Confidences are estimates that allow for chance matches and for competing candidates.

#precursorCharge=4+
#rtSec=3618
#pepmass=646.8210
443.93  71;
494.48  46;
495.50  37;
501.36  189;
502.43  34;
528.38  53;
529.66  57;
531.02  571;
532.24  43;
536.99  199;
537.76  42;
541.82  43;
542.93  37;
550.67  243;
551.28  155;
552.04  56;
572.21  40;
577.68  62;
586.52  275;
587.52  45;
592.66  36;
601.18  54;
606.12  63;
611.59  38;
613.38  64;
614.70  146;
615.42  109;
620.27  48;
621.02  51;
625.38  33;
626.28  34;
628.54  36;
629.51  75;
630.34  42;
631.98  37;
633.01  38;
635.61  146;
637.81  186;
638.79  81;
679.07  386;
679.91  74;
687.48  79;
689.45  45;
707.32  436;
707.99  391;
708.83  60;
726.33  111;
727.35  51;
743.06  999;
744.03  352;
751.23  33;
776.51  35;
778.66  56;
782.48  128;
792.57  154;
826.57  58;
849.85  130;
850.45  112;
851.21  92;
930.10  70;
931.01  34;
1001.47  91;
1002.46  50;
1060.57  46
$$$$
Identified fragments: 776.51 -> y6, 679.07 -> y11++, 707.32 -> y12++, 743.06 -> y13++, 792.57 -> y14++, 849.85 -> y15++, 930.10 -> y16++, 613.38 -> b5, 726.33 -> b6, 1001.47 -> b8, 501.36 -> b8++, 550.67 -> b9++, 586.52 -> b10++, 727.35 -> b6 iso1, 1002.46 -> b8 iso1
Peptide call: IHYAQLC(+57.02)DVAGPRPDDMDEILR [99%]
Molecular formula: C110H174N32O36S2
Monoisotopic mass: 2583.2210 Da
Backbone bonds with an ion: 8 of 21
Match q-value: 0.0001
Precursor neutral mass: 2583.255 Da
Order not fixed by the main ion series: I1-Q5, P12-D16, M17-R22

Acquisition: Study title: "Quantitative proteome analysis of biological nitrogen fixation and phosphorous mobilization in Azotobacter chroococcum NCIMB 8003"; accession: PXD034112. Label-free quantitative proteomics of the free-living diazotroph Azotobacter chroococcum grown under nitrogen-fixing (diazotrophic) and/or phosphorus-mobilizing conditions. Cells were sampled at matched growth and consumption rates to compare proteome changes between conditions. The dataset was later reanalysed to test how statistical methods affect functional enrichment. The sample: organism: Azotobacter chroococcum; strain: NCIMB 8003; material: cells. The enzyme used for digestion was trypsin. These are CID spectra acquired on Orbitrap Fusion. MS2 resolution: low (0.5 m/z tolerance).